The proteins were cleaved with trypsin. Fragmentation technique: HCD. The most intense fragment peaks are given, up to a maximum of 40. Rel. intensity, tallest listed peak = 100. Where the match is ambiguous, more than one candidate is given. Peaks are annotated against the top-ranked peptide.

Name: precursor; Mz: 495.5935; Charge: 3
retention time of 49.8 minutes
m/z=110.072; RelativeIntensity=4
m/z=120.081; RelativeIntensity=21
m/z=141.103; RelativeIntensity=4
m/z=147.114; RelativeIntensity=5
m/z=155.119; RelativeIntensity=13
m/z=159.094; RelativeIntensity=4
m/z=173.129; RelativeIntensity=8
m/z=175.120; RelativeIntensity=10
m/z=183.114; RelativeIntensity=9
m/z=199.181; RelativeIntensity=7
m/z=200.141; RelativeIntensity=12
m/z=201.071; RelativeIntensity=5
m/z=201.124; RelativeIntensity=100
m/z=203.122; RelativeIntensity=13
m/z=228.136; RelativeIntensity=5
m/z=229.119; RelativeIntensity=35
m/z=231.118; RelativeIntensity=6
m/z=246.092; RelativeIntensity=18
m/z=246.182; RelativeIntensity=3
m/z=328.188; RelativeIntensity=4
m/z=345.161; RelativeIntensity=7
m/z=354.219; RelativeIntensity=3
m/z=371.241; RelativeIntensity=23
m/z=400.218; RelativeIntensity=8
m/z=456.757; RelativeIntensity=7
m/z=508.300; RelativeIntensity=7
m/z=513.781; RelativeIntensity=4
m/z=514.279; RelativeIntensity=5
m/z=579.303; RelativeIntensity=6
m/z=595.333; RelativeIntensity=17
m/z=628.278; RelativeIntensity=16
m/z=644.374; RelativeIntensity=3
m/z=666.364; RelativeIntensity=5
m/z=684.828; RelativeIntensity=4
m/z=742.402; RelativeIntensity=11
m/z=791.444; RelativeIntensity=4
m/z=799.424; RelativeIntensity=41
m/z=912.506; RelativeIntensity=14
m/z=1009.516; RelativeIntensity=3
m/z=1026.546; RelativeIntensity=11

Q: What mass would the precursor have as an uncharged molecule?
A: That works out to 1483.759 Da: (m/z − 1.00728) × 3.

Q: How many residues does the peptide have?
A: Peptide length = 13 residues.

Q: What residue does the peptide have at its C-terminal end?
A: Arginine, symbol R.

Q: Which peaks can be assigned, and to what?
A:
a2: 201.124
y7: 799.424
b2: 229.119
y3: 371.241
immonium F: 120.081
MN internal: 246.092
y5: 595.333
y8: 912.506
VM-CO internal: 203.122
NL-CO internal: 200.141
y9: 1026.546
y6: 742.402
y1: 175.120
y7^2+: 400.218
VMN internal: 345.161
y8^2+: 456.757
y4: 508.300
VM internal: 231.118
y10^2+: 579.303
NL internal: 228.136
immonium H: 110.072
b3: 328.188
y9^2+: 513.781
y9-NH3: 1009.516
y3-NH3: 354.219

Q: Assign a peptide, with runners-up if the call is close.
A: DLVMNLGFSHPVR 99%

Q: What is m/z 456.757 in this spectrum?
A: You are looking at y8^2+ at m/z 456.757, which corresponds to the last 8 residues (LGFSHPVR), charge 2+.

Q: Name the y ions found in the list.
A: y1, y3, y4, y5, y6, y7, y8, y9 and y10.

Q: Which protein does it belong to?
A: Large ribosomal subunit protein uL6c (CFC21_066534, A0A9R1KMM4), residues 148 to 160; the same sequence is also encoded elsewhere (other genes: 3).

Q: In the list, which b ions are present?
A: b2 and b3.